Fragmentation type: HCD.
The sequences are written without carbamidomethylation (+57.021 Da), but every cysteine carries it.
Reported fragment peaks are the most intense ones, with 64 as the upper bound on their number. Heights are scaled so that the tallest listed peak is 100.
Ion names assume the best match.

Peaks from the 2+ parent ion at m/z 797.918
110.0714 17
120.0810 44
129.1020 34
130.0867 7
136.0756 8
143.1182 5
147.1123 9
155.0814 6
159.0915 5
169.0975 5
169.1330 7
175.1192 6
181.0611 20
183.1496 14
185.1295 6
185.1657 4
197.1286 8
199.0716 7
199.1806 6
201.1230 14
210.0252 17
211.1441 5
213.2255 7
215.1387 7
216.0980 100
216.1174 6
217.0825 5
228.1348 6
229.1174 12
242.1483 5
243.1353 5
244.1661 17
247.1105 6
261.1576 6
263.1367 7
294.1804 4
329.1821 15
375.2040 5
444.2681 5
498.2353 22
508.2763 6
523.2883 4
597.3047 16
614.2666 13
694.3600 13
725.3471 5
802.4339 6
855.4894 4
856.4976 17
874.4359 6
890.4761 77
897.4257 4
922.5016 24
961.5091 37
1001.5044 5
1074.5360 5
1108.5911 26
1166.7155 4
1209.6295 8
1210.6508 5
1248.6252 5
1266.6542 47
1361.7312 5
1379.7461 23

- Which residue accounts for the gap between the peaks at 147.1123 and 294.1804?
  The interval measures 147.0681 and matches phenylalanine (F), residue mass 147.0684.

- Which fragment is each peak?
  y1: 147.1123
y2: 294.1804
y4: 508.2763
y5: 694.3600
y7: 890.4761
y8: 961.5091
y9: 1108.5911
y10: 1209.6295
y11: 1266.6542
y12: 1379.7461
b2: 216.0980
b3: 329.1821
y1-18: 129.1020
y1-17: 130.0867
y11-18: 1248.6252
y12-18: 1361.7312
b2-17: 199.0716
int AP: 169.0975
int PV-28: 169.1330
int PV: 197.1286
int QL: 242.1483
int PVWD: 498.2353
int PVWDV: 597.3047
imm F: 120.0810
imm W: 159.0915

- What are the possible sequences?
  1) SQLGTFAPVWDVFK, probability 99%